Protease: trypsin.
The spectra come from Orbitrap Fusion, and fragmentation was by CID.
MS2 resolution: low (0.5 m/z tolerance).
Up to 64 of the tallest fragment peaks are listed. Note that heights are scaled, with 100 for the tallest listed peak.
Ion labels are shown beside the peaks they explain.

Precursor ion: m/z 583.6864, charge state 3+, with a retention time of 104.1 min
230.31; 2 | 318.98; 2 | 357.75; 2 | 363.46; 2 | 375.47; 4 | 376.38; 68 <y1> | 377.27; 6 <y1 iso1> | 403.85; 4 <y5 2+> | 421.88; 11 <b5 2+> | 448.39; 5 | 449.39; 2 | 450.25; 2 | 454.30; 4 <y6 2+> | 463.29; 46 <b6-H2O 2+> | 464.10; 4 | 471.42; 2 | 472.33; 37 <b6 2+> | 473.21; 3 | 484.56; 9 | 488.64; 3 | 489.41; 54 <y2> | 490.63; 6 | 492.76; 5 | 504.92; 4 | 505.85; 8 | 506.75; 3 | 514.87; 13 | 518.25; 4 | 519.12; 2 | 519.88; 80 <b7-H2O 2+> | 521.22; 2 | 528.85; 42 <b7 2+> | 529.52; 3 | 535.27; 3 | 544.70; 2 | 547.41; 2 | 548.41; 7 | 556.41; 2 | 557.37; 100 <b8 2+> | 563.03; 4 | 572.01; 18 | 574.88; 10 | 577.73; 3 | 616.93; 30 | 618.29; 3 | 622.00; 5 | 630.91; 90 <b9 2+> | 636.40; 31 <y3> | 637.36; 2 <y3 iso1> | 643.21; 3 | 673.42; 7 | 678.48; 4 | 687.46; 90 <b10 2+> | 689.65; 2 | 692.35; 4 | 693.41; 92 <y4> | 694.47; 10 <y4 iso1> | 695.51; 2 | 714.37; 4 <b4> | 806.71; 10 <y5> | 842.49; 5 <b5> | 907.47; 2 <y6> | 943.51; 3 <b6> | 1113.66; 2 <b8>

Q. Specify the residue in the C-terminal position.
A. That is lysine (K).

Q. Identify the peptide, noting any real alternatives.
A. [TMT6plex]-HLYAQTLGFLK[TMT6plex]
Conf.: high, 99%

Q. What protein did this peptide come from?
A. N-alpha-acetyltransferase 11 (PAPYR_2324, A0ABQ8US57), residues 122 to 132.

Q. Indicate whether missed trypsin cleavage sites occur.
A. There are none.

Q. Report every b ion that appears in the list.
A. b4, b5, b6, b7, b8, b9 and b10.

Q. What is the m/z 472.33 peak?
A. m/z 472.33 corresponds to b6 2+, i.e. the first 6 residues (HLYAQT), charge 2+.